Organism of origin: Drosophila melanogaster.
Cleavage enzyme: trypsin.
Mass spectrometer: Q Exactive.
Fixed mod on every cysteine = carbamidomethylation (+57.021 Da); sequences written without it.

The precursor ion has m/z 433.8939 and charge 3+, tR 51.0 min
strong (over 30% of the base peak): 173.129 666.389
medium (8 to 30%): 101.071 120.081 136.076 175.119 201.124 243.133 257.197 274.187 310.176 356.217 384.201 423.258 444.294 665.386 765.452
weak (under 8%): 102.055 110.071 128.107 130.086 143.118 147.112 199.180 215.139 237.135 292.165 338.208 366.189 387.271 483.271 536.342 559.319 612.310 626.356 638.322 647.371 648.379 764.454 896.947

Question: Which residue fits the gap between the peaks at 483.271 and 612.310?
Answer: The gap amounts to 129.039; the matching residue is glutamate (E) at residue mass 129.043.

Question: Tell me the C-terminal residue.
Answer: Arginine, i.e. R.

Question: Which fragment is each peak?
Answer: 175.119 (y1 +R), 274.187 (y2 +V), 387.271 (y3 +I), 444.294 (y4 +G), 559.319 (y5 +D), 384.201 (b3 +FVH), 483.271 (b4 +V), 612.310 (b5 +E), 366.189 (b3-H2O), 102.055 (imm E), 110.071 (imm H), 120.081 (imm F)

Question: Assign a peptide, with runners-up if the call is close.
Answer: FVHVEEDGIVR
How sure: almost certain, 99%
Likely interfering peptide: TVELLYK, 2+, precursor 433.25. Ions: 147.112 (y1), 201.124 (b2), 310.176 (y2), 423.258 (y3), 536.342 (y4), 665.386 (y5), 764.454 (y6)